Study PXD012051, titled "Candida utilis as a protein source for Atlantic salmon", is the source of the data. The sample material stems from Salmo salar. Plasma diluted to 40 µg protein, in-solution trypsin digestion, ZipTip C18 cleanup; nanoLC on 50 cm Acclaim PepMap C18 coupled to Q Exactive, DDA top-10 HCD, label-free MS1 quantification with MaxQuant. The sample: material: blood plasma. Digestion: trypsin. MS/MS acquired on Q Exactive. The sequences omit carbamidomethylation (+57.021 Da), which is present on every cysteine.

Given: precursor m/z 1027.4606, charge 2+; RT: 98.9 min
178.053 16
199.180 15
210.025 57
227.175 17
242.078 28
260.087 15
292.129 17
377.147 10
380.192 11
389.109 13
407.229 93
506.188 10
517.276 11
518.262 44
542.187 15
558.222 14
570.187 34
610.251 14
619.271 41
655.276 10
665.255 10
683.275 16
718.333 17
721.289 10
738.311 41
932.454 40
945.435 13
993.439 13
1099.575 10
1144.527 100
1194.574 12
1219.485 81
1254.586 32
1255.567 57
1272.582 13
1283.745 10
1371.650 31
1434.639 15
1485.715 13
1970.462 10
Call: DSGM[+15.9949]YLVQPDSFYQPYK
Est. probability: 90%
Alternatives: none close
Molecular formula: C94H132N20O30S | Precursor error: -3.5 ppm | Explained intensity: 65% | Measured neutral mass: 2052.907 Da
Peak identities:
- 1144.527: y9
- 407.229: y3
- 1255.567: y10-NH3
- 518.262: y4-NH3
- 738.311: internal PDSFYQ
- 619.271: b6-CH4SO
- 932.454: y7
- 570.187: b5
- 1254.586: y10-H2O
- 1371.650: y11
- 242.078: b3-H2O
- 292.129: internal YQ
- 683.275: b6
- 260.087: b3
- 610.251: internal PDSFY
- 389.109: b4-H2O
- 1272.582: y10
- 517.276: y4-H2O
- 506.188: b5-CH4SO
- 655.276: a6
- 665.255: b6-H2O